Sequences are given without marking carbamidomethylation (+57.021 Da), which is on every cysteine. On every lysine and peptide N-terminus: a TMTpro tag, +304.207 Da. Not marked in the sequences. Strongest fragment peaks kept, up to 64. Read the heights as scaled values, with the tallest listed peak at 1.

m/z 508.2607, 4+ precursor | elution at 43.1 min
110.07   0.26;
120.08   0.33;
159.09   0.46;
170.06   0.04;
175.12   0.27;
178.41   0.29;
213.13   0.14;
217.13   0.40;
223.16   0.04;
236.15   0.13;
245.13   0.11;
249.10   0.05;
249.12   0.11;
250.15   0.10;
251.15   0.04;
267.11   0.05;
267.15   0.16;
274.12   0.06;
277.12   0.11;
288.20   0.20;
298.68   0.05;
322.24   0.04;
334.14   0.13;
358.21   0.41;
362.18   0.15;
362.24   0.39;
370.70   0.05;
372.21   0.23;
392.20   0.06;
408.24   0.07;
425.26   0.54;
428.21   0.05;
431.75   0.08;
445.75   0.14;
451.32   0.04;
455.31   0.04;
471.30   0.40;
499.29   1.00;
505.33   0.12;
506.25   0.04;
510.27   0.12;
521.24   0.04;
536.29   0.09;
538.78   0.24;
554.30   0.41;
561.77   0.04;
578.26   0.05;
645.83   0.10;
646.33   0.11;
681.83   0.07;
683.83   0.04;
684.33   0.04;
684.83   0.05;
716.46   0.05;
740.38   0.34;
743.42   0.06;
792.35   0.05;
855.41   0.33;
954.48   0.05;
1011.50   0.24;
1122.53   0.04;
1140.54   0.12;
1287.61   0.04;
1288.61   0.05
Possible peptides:
1. GHPFFEGVDWEHIR (0.99)
PTMs: only the fixed ones; Monoisotopic mass: 2029.0131 Da; Precursor mass error: +0.3 ppm; Share of listed intensity explained: 83%; Cleavages seen: 13 of 13; Source protein: Serine/threonine-protein kinase 38-like (STK38L, Q9Y2H1); Organism: Homo sapiens
Labelled peaks: y1 175.12, y2 288.20, y3 425.26, y3++ 213.13, y4 554.30, y5 740.38, y5++ 370.70, y6 855.41, y6++ 428.21, y7 954.48, y8 1011.50, y8++ 506.25, y9 1140.54, y10 1287.61, b1 362.24, b2 499.29, b2++ 250.15, b3++ 298.68, b4 743.42, b4++ 372.21, b5++ 445.75, b6++ 510.27, b7++ 538.78, b9++ 645.83, y3-NH3 408.24, y4-H2O 536.29, y5-NH3++ 362.18, y9-H2O 1122.53, y9-H2O++ 561.77, a2 471.30, internal PF-CO 217.13, internal HI-CO 223.16, internal PF 245.13, internal EH-H2O 249.10, internal FE-CO 249.12, internal HI 251.15, internal EH 267.11, internal FE 277.12, internal FEG 334.14, internal PFF 392.20, internal PFFE 521.24, internal PFFEG 578.26, Imm-H 110.07, Imm-F 120.08, Imm-W 159.09, b9++ iso1 646.33, y10 iso1 1288.61

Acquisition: Species sampled: Homo sapiens. For digestion, trypsin was used. Instrument: Orbitrap Fusion Lumos; fragmentation: HCD.